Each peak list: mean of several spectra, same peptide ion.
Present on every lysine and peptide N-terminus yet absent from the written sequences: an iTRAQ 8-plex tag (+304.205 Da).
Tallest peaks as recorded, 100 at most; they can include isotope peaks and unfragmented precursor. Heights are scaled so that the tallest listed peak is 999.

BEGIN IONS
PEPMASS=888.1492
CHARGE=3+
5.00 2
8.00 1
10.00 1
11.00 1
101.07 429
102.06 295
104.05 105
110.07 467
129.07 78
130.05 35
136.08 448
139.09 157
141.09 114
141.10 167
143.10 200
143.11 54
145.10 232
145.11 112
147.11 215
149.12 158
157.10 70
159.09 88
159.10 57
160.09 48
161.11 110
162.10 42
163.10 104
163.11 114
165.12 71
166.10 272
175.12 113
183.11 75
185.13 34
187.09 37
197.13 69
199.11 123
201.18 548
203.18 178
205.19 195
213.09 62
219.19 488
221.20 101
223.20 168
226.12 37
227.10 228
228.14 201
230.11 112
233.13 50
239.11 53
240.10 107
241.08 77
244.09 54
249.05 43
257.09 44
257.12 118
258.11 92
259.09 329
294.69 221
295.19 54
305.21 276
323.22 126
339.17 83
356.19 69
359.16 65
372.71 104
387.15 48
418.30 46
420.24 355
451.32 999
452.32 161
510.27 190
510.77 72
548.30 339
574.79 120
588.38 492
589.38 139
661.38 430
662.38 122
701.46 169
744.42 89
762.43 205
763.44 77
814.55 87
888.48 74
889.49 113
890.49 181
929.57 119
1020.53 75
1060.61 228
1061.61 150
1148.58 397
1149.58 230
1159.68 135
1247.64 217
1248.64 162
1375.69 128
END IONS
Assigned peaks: 451.32 is y1 +K | 588.38 is y2 +H | 294.69 is y2++ | 701.46 is y3 +L | 814.55 is y4 +L | 929.57 is y5 +D | 1060.61 is y6 +M | 1159.68 is y7 +V | 420.24 is b1 +D | 548.30 is b3 +GA | 661.38 is b4 +L | 762.43 is b5 +T | 890.49 is b6 +Q | 1148.58 is b8 +EE | 1247.64 is b9 +V | 1375.69 is b10 +Q | 744.42 is b5-H2O | 356.19 is internal VQQ | 359.16 is internal TQE | 387.15 is internal QEE | 101.07 is imm(Q) | 102.06 is imm(E) | 104.05 is imm(M) | 110.07 is imm(H) | 305.21 is whole tag | 295.19 is y2++ iso1 | 452.32 is y1 iso1 | 589.38 is y2 iso1 | 662.38 is b4 iso1 | 763.44 is b5 iso1 | 1061.61 is y6 iso1 | 1149.58 is b8 iso1 | 1248.64 is b9 iso1
Sequences that fit:
* DGALTQEEVQQVMDLLHK | 99%
Modified residues: only the fixed ones
Monoisotopic mass: 2661.4257 Da
Bond coverage: 15 of 17
Order taken from the database: G2-A3

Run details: Sample species: Escherichia coli. The fragments were produced by HCD.